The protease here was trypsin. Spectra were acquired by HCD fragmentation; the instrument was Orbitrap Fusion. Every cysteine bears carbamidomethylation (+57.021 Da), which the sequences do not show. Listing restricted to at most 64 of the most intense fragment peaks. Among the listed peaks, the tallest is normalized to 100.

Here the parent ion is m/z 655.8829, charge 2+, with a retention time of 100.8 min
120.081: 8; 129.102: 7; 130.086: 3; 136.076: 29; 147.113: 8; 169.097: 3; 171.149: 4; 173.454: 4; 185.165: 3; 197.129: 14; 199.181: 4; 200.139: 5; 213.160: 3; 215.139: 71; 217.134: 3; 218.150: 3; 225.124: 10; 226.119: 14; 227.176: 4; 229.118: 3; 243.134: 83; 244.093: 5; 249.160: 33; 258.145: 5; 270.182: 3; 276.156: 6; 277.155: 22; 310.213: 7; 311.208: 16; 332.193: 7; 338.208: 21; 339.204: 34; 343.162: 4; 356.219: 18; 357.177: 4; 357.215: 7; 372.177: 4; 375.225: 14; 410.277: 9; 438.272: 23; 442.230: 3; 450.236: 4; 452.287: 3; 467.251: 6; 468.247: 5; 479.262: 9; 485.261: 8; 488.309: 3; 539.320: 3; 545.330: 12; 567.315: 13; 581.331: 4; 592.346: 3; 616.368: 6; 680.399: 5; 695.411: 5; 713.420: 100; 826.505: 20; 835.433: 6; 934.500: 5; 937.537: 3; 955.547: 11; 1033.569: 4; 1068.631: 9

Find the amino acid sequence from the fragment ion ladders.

The 2+ precursor at m/z 655.8829 corresponds to a neutral mass of 1309.751 Da.

Start at 19.018 (water plus a proton) and follow the y series from the C-terminus:
y1 147.113: +128.095 = K
y2 276.156: +129.043 = E
y3 375.225: +99.069 = V
y4 488.309: +113.084 = L/I
y5 545.330: +57.021 = G
y6 616.368: +71.038 = A
y7 713.420: +97.052 = P
y8 826.505: +113.085 = L/I
y9 955.547: +129.042 = E
y10 1068.631: +113.084 = L/I
From the last y ion to the whole peptide (MH+): 242.13 = a gap that may be E + L/I, or K + N (this step gives no order)

b fragments, read from the N-terminus, starting with one proton (1.007):
b2 243.134: +242.127 = a gap that may be E + L/I, or K + N (this step gives no order)
b3 356.219: +113.085 = L/I
b4 485.261: +129.042 = E

That gives [gap 242.127]LELPAGLVEK; these steps do not settle the rest. L stands for leucine or isoleucine, which have the same mass.

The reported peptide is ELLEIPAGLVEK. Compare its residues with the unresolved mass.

242.127 Da is EL, whose residues add up to 242.127.
Peptide mass: 1309.749 Da (calculated).

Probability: 99%
Peak annotations: y1 = 147.113 | y2 = 276.156 | y3 = 375.225 | y4 = 488.309 | y5 = 545.330 | y6 = 616.368 | y7 = 713.420 | y7^2+ = 357.215 | y8 = 826.505 | y9 = 955.547 | y10 = 1068.631 | b2 = 243.134 | b3 = 356.219 | b4 = 485.261 | y1-18 = 129.102 | y1-17 = 130.086 | y2-18 = 258.145 | y9-18 = 937.537 | b2-18 = 225.124 | b3-18 = 338.208 | b4-18 = 467.251 | a2 = 215.139 | internal PA = 169.097 | internal LV-28 = 185.165 | internal LL-28 = 199.181 | internal LV = 213.160 | internal PAG = 226.119 | internal LL = 227.176 | internal VE = 229.118 | internal GLV = 270.182 | internal IPAG = 339.204 | internal PAGLV = 438.272 | internal PAGLVE = 567.315